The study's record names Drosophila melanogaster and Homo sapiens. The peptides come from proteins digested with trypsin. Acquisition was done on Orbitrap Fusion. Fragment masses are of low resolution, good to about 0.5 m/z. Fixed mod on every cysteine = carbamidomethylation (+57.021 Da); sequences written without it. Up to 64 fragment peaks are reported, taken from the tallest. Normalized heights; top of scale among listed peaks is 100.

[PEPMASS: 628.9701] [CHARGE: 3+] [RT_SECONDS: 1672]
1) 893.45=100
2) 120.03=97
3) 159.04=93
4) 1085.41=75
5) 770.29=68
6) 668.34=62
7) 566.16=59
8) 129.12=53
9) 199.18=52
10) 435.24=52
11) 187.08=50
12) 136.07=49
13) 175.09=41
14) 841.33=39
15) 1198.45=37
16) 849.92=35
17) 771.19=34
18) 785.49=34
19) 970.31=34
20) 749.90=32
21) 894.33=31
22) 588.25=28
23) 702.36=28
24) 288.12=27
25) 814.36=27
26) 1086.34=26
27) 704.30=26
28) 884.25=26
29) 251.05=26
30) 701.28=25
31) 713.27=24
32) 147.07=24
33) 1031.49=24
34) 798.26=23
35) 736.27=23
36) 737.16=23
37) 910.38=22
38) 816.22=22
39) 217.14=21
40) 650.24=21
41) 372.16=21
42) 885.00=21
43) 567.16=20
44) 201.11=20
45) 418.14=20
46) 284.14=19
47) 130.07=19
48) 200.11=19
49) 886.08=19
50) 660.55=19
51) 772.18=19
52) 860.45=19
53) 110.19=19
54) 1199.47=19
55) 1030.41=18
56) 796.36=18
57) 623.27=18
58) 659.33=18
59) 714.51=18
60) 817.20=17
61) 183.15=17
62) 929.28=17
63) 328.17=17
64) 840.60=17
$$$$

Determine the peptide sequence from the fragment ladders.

For precursor m/z 628.9701 and charge 3+: neutral mass 1883.888 Da.

y ions, from the C-terminus, starting at water plus a proton (19.018):
y1 175.09: +156.07 = R
y2 288.12: +113.03 = L/I
y3 435.24: +147.12 = F
y4 566.16: +130.92 = M
y5 713.27: +147.11 = F
y6 770.29: +57.02 = G
y7 841.33: +71.04 = A
y8 970.31: +128.98 = E
y9 1085.41: +115.10 = D
y10 1198.45: +113.04 = L/I
Delta (MH+ - last y): 686.45 = residues left unassigned

That gives (686.45 Da)LDEAGFMFLR; these steps do not settle the rest. I and L are not distinguished.

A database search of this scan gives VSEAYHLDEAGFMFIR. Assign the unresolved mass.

Gap 686.45 -> VSEAYH (686.302)
The peptide's calculated mass is 1883.888 Da.

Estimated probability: 99%
Peaks accounted for:
Imm-H: 110.19
Imm-F: 120.03
Imm-Y: 136.07
a2: 159.04
y1: 175.09
b2: 187.08
y2: 288.12
y3-NH3: 418.14
y3: 435.24
y4: 566.16
y4 iso1: 567.16
y11-H2O^2 or a6: 659.33
b12^2: 660.55
y11^2: 668.34
y5: 713.27
y12^2: 749.90
y6: 770.29
y6 iso1: 771.19
y13^2: 785.49
y7: 841.33
y14^2: 849.92
y15^2: 893.45
y8: 970.31
y9: 1085.41
y9 iso1: 1086.34
y10: 1198.45
y10 iso1: 1199.47